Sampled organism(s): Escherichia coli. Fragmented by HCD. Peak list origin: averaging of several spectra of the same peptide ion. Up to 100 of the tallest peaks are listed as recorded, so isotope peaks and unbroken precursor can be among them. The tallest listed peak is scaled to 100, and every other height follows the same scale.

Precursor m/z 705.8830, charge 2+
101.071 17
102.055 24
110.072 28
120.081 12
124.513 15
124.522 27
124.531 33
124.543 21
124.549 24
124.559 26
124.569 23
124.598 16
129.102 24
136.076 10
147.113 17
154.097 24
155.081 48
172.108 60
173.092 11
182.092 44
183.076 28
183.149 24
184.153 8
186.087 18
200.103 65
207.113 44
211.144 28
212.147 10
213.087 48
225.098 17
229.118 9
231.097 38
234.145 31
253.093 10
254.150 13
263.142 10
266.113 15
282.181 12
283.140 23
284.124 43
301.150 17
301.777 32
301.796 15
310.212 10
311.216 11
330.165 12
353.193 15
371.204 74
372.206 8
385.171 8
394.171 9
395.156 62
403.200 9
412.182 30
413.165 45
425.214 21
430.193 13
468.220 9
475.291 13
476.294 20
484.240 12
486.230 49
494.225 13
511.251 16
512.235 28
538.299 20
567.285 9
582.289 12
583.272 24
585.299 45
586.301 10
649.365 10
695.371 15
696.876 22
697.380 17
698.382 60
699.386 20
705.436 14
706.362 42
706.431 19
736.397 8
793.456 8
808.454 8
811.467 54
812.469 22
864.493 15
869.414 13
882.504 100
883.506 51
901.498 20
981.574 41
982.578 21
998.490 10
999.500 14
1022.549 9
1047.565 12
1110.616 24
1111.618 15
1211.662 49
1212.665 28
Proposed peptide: QATEVALLVDHSK
How sure: very strong, 99%
Modified residues: none
Calculated monoisotopic mass: 1409.7514 Da
From protein: Uncharacterized HTH-type transcriptional regulator YdjF (ydjF, P77721)
Order not shown by the fragments: Q1-A2
Fragment matches: y1 +K = 147.113 | y2 +S = 234.145 | y3 +H = 371.204 | y4 +D = 486.230 | y5 +V = 585.299 | y6 +L = 698.382 | y7 +L = 811.467 | y8 +A = 882.504 | y9 +V = 981.574 | y10 +E = 1110.616 | y11 +T = 1211.662 | b2 +QA = 200.103 | b3 +T = 301.150 | b4 +E = 430.193 | y1-H2O = 129.102 | y3-H2O = 353.193 | y4-H2O = 468.220 | y5-H2O = 567.285 | y7-H2O = 793.456 | y8-H2O = 864.493 | b2-H2O = 182.092 | b2-NH3 = 183.076 | b3-H2O = 283.140 | b3-NH3 = 284.124 | b4-H2O = 412.182 | b4-NH3 = 413.165 | b5-H2O = 511.251 | b5-NH3 = 512.235 | b6-H2O = 582.289 | b6-NH3 = 583.272 | b7-H2O = 695.371 | b8-H2O = 808.454 | b10-H2O = 1022.549 | a1 = 101.071 | a2 = 172.108 | prec-H2O++ = 696.876 | int. AT-H2O = 155.081 | int. AT = 173.092 | int. TE-H2O = 213.087 | int. HS = 225.098 | int. EV = 229.118 | int. TE = 231.097 | int. DH = 253.093 | int. TEV = 330.165 | immonium E = 102.055 | immonium H = 110.072 | y3 isotope = 372.206 | y5 isotope = 586.301 | prec-H2O++ isotope = 697.380 | y6 isotope = 699.386 | y7 isotope = 812.469 | y8 isotope = 883.506 | y9 isotope = 982.578 | y10 isotope = 1111.618 | y11 isotope = 1212.665